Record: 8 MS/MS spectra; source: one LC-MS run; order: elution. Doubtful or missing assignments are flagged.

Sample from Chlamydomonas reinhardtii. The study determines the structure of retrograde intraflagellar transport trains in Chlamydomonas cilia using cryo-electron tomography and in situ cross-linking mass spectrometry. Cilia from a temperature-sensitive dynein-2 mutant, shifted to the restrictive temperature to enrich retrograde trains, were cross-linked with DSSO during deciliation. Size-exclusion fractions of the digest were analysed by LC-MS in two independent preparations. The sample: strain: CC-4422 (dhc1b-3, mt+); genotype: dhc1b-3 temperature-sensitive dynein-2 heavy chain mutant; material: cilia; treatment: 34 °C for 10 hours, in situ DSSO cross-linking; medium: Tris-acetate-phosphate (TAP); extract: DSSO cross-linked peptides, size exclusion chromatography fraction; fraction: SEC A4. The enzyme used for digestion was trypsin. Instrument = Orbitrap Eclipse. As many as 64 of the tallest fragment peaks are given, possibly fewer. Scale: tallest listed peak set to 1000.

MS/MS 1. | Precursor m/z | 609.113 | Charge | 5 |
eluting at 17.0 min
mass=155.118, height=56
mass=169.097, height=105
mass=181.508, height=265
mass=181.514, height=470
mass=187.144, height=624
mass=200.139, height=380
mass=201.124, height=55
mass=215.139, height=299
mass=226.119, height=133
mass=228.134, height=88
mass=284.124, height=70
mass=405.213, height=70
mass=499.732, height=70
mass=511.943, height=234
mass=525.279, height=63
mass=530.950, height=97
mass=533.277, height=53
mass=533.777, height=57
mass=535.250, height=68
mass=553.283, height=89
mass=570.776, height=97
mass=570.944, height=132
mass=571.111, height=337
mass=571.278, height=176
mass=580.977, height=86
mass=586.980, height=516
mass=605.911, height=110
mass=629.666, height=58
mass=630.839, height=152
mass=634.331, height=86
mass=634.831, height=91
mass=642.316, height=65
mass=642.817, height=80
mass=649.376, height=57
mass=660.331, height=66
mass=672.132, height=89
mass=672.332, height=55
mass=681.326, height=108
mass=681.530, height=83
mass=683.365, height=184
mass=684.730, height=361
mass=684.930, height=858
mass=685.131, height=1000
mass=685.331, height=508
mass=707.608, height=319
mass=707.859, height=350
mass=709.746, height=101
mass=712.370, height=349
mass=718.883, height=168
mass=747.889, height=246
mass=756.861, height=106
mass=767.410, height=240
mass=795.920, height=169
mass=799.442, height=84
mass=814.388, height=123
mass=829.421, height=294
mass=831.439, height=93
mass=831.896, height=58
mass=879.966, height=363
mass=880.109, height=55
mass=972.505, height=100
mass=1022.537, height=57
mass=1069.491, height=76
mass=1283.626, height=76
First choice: TLMGAIHM(+15.99)NLGGAPAGPAGTGKTETTKDLSK
Match confidence: low
Could also be: TLM(+15.99)GAIHMNLGGAPAGPAGTGKTETTKDLSK - very low
Positional isomers that this scan does not fully resolve.
Peak annotations (best match): 187.144 is a2, 215.139 is b2, 226.119 is int(GAP), 228.134 is int(LGG), 511.943 is y15+++, 530.950 is y16+++, 586.980 is y18+++, 629.666 is y20+++, 642.316 is b13++, 642.817 is b13++ M+1, 683.365 is y13++, 718.883 is y14++, 767.410 is y15++, 795.920 is y16++, 831.439 is y17++, 879.966 is y18++, 972.505 is y21++, 1022.537 is y9, 1283.626 is b13

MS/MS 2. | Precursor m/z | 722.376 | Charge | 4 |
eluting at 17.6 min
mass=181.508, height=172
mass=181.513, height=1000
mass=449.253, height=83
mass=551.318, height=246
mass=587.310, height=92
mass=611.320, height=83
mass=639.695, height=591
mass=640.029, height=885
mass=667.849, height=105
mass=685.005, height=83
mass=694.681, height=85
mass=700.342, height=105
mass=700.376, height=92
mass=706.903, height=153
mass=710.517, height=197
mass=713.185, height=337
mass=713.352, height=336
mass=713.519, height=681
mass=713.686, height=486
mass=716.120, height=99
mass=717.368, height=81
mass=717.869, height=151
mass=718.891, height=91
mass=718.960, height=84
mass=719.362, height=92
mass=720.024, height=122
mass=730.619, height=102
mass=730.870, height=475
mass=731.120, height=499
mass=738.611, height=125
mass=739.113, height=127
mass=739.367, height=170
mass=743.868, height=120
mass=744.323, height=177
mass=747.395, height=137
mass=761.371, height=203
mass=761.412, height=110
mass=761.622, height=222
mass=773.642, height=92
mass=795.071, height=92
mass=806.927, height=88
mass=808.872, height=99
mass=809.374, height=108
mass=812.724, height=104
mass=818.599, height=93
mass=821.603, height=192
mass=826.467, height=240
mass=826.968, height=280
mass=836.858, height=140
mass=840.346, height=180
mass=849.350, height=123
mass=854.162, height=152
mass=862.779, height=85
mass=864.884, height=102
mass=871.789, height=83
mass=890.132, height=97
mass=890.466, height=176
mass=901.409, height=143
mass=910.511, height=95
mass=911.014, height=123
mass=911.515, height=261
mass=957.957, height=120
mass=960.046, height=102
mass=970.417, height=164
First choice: AGEM(+15.99)PLEPEPPAPAAPLGPPKPDHSVLR
Match confidence: low
Could also be: -
Peak annotations: 551.318 is y16+++, 639.695 is y19+++, 640.029 is y19+++ M+1, 706.903 is y13++, 717.869 is precursor-H2O++++, 744.323 is b7, 826.467 is y16++, 826.968 is y16++ M+1, 910.511 is y18++, 911.014 is y18++ M+1, 911.515 is y18++ M+2, 970.417 is b9

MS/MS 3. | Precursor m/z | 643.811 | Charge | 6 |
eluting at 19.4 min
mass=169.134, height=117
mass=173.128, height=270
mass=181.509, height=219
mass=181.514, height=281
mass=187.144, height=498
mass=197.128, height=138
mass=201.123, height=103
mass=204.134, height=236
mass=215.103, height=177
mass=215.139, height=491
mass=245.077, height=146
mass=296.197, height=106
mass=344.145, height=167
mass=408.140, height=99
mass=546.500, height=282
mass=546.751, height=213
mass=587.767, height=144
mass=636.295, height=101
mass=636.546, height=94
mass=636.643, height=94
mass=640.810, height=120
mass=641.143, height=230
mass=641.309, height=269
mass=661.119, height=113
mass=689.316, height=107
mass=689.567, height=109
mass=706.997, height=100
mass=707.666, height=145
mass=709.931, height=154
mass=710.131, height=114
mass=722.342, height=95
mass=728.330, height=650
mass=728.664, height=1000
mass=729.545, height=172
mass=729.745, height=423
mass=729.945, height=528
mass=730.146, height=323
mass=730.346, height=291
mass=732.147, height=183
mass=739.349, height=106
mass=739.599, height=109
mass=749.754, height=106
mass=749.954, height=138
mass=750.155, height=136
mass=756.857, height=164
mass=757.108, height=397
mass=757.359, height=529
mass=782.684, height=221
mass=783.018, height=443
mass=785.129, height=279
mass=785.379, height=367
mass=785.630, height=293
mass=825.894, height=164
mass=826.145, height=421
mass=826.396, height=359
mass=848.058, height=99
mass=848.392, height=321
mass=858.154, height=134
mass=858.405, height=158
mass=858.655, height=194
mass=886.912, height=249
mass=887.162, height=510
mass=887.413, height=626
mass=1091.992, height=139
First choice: LTVDEYLAAKPDPVYPFSRPVC(+57.02)GHM(+15.99)NADHLEDGK
Match confidence: low
Could also be: -
Peak annotations: 187.144 is a2, 197.128 is b2-H2O, 204.134 is y2, 215.139 is b2, 296.197 is b3-H2O, 640.810 is precursor-H2O^6, 728.330 is y19+++, 728.664 is y19+++ M+1, 782.684 is y20+++, 783.018 is y20+++ M+1, 848.058 is y22+++, 1091.992 is y19++

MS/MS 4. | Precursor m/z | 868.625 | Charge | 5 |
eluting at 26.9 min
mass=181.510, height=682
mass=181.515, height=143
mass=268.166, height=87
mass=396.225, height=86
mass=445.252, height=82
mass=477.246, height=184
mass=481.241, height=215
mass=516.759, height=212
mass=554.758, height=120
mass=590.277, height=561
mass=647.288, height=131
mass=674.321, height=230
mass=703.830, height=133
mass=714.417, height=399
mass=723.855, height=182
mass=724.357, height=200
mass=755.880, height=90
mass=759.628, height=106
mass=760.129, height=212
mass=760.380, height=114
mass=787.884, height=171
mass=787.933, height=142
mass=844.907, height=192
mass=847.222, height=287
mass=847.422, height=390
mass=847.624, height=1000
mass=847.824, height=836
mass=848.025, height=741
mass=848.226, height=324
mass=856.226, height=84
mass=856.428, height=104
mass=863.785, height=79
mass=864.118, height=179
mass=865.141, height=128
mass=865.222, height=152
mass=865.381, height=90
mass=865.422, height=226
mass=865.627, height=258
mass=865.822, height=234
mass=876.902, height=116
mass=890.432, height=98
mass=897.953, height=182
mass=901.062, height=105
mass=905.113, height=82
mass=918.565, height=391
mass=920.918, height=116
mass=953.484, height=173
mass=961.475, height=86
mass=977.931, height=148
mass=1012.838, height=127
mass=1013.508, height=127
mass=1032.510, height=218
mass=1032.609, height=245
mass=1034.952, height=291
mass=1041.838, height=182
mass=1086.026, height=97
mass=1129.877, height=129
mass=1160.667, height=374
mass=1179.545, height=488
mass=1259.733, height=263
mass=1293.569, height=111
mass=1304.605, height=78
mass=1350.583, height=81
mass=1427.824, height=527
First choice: SC(+57.02)VAHDAVVLHDPLNHAAIYDM(+15.99)VPRPPEQHPGNSYLFR
Match confidence: low
Could also be: -
Peak annotations: 477.246 is y8++, 674.321 is y11++, 856.428 is y7, 865.222 is precursor-NH3^5, 865.422 is precursor-NH3^5 M+1, 865.627 is precursor-NH3^5 M+2, 865.822 is precursor-NH3^5 M+3, 897.953 is y15++, 953.484 is y8, 1304.605 is b12

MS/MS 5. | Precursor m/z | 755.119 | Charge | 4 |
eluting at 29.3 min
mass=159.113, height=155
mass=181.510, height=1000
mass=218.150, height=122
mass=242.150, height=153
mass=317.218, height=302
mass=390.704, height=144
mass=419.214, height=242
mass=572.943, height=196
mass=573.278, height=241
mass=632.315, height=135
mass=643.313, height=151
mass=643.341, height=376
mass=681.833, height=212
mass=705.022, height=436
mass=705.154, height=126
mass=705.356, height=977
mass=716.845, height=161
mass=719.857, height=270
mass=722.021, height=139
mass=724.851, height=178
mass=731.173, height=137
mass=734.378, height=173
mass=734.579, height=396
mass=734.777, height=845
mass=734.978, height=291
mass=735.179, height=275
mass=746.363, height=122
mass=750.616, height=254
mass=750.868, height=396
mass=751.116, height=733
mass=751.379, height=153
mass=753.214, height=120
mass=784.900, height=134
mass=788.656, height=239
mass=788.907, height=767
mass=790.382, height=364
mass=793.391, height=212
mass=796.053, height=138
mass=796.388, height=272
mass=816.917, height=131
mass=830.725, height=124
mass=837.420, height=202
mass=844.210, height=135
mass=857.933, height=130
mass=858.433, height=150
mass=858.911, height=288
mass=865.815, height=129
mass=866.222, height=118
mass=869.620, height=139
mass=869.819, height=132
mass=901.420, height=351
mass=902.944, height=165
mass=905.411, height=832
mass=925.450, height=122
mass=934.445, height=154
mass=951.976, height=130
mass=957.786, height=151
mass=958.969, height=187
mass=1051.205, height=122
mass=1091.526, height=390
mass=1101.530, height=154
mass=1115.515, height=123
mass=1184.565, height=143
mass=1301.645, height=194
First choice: (-17.03)-QLAAQHGTDPVTVHFFAVYDGHGGPDVAK
Match confidence: very high
Could also be: -
Share of listed intensity explained: 53%; Organism: Chlamydomonas reinhardtii
Peak annotations: 159.113 is y3++, 218.150 is y2, 317.218 is y3, 390.704 is y8++, 419.214 is y9++, 572.943 is y16+++, 573.278 is y16+++ M+1, 632.315 is b6, 643.313 is y13++, 643.341 is y7, 705.022 is y20+++, 705.356 is y20+++ M+1, 716.845 is y14++, 719.857 is b14++, 750.616 is precursor-H2O++++, 750.868 is precursor-NH3++++, 751.116 is precursor-NH3++++ M+1, 790.382 is b8, 793.391 is b15++, 796.053 is y23+++, 796.388 is y23+++ M+1, 837.420 is y9, 858.911 is y16++, 905.411 is b9, 934.445 is y10-H2O, 951.976 is b18++, 957.786 is b28+++, 958.969 is y18++, 1101.530 is b11, 1115.515 is y11, 1184.565 is b12-H2O, 1301.645 is b13

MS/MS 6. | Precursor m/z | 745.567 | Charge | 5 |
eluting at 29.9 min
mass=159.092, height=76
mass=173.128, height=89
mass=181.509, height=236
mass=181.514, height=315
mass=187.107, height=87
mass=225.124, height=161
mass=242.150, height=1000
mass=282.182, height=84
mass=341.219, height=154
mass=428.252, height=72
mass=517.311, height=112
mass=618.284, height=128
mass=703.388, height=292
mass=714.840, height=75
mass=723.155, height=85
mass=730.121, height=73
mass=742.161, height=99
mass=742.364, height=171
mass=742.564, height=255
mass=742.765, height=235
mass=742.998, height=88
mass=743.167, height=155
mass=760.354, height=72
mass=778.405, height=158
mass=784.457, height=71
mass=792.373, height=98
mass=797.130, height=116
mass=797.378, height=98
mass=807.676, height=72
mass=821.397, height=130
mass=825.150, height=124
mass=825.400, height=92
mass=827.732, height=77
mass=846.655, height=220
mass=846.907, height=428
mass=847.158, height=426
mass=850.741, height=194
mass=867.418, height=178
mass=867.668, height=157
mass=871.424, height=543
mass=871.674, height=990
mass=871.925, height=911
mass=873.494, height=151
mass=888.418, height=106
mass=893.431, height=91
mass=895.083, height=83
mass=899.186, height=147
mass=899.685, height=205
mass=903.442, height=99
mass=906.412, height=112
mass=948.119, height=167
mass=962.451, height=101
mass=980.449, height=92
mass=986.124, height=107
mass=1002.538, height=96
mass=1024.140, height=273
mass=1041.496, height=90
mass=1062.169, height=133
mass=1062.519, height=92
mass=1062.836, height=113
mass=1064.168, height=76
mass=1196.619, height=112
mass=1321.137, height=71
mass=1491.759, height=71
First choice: LQVSLLNDYQAAM(+15.99)HHTAMQPYVGHEAVWGVVSR
Match confidence: low
Could also be: LQVSLLNDYQAAMHHTAM(+15.99)QPYVGHEAVWGVVSR - very low
Positional isomers that this scan does not fully resolve.
Organism: Chlamydomonas reinhardtii
Peak annotations (best match): 159.092 is Imm-W, 225.124 is b2-NH3, 242.150 is b2, 341.219 is b3, 428.252 is b4, 517.311 is y5, 703.388 is y6, 742.161 is precursor-NH3^5, 742.364 is precursor-NH3^5 M+1, 742.564 is precursor-NH3^5 M+2, 742.765 is precursor-NH3^5 M+3, 778.405 is y14++, 792.373 is b14-NH3++, 850.741 is y23+++, 873.494 is y8, 893.431 is y24+++, 986.124 is y26+++, 1002.538 is y9, 1024.140 is y27+++, 1062.519 is y19++, 1196.619 is y11

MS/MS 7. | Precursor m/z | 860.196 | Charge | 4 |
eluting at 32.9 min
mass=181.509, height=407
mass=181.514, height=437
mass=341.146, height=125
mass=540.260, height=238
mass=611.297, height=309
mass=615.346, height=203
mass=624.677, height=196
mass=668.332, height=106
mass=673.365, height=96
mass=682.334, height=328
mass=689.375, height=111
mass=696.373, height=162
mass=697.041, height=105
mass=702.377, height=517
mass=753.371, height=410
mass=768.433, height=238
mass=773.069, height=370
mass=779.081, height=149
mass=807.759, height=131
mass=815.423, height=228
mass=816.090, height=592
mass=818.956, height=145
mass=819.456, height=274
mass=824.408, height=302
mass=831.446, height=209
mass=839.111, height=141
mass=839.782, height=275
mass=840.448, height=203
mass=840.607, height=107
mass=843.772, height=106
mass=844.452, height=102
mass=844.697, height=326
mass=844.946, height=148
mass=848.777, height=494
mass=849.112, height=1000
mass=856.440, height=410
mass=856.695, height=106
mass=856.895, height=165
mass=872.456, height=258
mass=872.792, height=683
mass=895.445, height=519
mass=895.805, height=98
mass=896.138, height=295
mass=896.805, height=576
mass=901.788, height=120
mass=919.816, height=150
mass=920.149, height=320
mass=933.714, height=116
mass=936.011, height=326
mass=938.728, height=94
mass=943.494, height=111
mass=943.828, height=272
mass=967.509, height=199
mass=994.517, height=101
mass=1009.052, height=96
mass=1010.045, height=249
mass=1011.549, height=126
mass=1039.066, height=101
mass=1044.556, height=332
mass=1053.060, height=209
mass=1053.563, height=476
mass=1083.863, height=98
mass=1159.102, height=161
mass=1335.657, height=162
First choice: GLMLQLVRPRPGTDTPHFSPDQVAAAAAFM(+15.99)AR
Match confidence: high
Could also be: -
Share of listed intensity explained: 20%; Organism: Chlamydomonas reinhardtii
Peak annotations: 540.260 is y4, 611.297 is y5, 682.334 is y6, 689.375 is y7-CH4SO, 753.371 is y7, 815.423 is b22+++, 824.408 is y8, 831.446 is y9-CH4SO, 895.445 is y9, 895.805 is b25+++, 896.138 is b25+++ M+1, 994.517 is y10, 1009.052 is b18++

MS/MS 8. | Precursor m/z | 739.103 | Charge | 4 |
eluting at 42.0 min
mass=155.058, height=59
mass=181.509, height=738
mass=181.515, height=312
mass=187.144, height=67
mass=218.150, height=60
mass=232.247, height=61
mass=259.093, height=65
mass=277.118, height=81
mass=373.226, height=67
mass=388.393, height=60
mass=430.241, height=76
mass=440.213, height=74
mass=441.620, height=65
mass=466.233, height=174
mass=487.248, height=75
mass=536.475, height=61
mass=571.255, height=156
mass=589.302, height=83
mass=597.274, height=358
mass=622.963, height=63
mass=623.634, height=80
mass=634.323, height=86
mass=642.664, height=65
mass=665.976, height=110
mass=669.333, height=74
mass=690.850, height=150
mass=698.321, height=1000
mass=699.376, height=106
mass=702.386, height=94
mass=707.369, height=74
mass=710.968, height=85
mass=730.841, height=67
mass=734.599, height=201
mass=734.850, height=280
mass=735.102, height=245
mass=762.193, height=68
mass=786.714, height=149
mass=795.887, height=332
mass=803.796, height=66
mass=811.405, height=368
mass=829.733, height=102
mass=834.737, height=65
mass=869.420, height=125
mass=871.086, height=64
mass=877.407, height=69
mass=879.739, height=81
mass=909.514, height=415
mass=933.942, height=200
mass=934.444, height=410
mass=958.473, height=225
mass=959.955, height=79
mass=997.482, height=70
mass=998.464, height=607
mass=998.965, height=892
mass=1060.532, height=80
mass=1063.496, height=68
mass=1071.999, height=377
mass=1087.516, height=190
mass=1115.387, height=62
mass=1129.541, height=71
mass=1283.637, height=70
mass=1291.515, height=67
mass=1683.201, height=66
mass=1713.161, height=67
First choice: KMISEIDKDGSGTIDFEEFLTMM(+15.99)TAK
Match confidence: high
Could also be: -
Share of listed intensity explained: 62%; Organism: Chlamydomonas reinhardtii
Peak annotations: 218.150 is y2, 259.093 is int(EE), 277.118 is int(FE), 373.226 is b3, 466.233 is y4, 589.302 is b5, 597.274 is y5, 622.963 is b17+++, 634.323 is y6-CH4SO, 665.976 is b18+++, 698.321 is y6, 702.386 is b6, 734.599 is precursor-H2O++++, 734.850 is precursor-NH3++++, 735.102 is precursor-NH3++++ M+1, 795.887 is b15++, 811.405 is y7, 869.420 is b16++, 933.942 is b17++, 934.444 is b17++ M+1, 958.473 is y8, 998.464 is b18++, 998.965 is b18++ M+1, 1060.532 is b9, 1071.999 is b19++, 1087.516 is y9